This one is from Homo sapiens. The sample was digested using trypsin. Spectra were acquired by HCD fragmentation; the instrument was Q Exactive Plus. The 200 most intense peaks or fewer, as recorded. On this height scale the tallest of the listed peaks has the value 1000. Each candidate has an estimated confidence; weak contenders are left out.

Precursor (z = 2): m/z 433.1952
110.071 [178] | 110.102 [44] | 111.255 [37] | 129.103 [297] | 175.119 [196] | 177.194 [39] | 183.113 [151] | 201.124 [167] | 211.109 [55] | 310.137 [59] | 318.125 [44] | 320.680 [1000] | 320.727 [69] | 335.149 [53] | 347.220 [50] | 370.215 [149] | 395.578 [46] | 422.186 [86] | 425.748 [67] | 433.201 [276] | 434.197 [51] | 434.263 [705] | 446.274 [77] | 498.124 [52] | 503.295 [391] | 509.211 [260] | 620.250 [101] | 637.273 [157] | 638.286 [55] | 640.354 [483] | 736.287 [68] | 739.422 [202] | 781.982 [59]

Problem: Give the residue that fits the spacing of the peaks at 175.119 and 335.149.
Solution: Gap 160.030: cysteine (C) with carbamidomethylation, residue mass 160.031.

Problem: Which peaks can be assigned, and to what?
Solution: 175.12 y(1) | 335.15 y(2) | 422.19 y(3) | 509.21 y(4) | 637.27 y(5) | 318.13 y(2)-NH3 | 620.25 y(5)-NH3 | 310.14 y(5)-H2O²⁺ | 211.11 b(2)-H2O | 201.12 a(2)

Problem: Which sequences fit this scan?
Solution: EVQSSC(+57.02)R
Confidence: 0.99
Other candidates: none in contention

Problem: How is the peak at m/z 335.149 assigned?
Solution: The peak at m/z 335.149 belongs to y(2), i.e. the last 2 residues (CR), charge 1+.

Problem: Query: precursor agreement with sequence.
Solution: We calculate m/z 433.1953, so the error is -0.1 ppm.

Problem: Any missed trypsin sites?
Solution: No missed sites.

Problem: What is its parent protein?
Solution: A-kinase anchor protein 17A (AKAP17A, Q02040), residues 524 to 530.